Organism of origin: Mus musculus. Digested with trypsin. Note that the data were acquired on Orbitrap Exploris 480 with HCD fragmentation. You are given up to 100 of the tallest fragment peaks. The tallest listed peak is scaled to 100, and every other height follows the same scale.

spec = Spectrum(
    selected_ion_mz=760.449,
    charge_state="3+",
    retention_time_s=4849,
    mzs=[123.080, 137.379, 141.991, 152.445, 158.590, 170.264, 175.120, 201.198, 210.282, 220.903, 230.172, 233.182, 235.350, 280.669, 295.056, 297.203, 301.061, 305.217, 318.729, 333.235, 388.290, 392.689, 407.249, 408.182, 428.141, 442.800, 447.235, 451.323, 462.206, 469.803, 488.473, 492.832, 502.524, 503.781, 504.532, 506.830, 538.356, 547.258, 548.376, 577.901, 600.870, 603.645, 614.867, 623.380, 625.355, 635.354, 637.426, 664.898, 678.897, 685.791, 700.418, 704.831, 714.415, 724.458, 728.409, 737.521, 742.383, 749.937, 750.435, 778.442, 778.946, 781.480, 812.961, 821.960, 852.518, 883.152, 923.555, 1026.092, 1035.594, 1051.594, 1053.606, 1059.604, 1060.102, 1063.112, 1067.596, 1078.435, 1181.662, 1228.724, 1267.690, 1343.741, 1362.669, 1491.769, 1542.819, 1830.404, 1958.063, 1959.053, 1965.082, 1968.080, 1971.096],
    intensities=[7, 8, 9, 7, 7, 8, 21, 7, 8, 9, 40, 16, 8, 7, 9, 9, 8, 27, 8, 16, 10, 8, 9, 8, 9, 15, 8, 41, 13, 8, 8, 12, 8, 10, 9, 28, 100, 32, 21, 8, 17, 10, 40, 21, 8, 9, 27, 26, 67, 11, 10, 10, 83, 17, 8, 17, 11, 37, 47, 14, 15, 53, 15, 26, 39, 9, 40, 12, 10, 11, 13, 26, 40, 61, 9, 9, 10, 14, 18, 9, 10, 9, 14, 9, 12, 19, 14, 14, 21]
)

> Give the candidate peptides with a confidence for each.
[TMTpro]-K[TMTpro]FQSEQAAGSVSK[TMTpro], 99%

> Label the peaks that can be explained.
451.323 is y1, 538.356 is y2, 637.426 is y3, 724.458 is y4, 781.480 is y5, 852.518 is y6, 923.555 is y7, 1267.690 is y10, 1542.819 is y12, 737.521 is b1, 442.800 is b2^2, 506.830 is b3^2, 1228.724 is b5, 614.867 is b5^2, 678.897 is b6^2, 714.415 is b7^2, 749.937 is b8^2, 778.442 is b9^2, 821.960 is b10^2, 812.961 is b10-18^2, 305.217 is whole tag, 750.435 is b8^2 isotope, 778.946 is b9^2 isotope